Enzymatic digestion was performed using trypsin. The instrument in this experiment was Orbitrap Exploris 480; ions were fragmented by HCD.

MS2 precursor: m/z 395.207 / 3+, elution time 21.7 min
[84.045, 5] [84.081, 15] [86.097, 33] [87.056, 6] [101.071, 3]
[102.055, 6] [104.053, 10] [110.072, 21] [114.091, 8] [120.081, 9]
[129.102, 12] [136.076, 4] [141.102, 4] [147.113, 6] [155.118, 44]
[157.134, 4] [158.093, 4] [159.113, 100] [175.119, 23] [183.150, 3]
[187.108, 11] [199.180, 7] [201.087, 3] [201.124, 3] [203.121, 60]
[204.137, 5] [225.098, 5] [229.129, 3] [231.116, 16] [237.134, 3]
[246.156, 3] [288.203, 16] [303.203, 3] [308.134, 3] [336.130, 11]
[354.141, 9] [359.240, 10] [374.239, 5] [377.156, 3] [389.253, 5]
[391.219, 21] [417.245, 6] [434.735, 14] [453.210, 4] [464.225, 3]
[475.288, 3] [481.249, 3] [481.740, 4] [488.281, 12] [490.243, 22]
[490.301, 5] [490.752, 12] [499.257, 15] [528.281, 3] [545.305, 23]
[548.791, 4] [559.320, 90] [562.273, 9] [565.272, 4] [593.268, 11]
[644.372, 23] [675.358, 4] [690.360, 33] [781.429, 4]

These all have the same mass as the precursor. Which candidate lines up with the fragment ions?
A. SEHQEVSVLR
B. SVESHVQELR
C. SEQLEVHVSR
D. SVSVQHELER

Candidate B. Matched b and y ion counts: 4 for A, 11 for B, 2 for C and 5 for D.

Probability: 99%
Annotation:
ion	m/z
immonium E-H2O	84.045
immonium L/I	86.097
immonium Q	101.071
immonium E	102.055
immonium H	110.072
y1-NH3	158.093
a2	159.113
y1	175.119
b2	187.108
internal SH	225.098
internal HV	237.134
y2	288.203
internal ESH-H2O	336.130
internal ESH	354.141
y6++	391.219
y3	417.245
y7++	434.735
internal VESH	453.210
y8++	499.257
y4-NH3	528.281
y4	545.305
y9++	548.791
y5	644.372
y6	781.429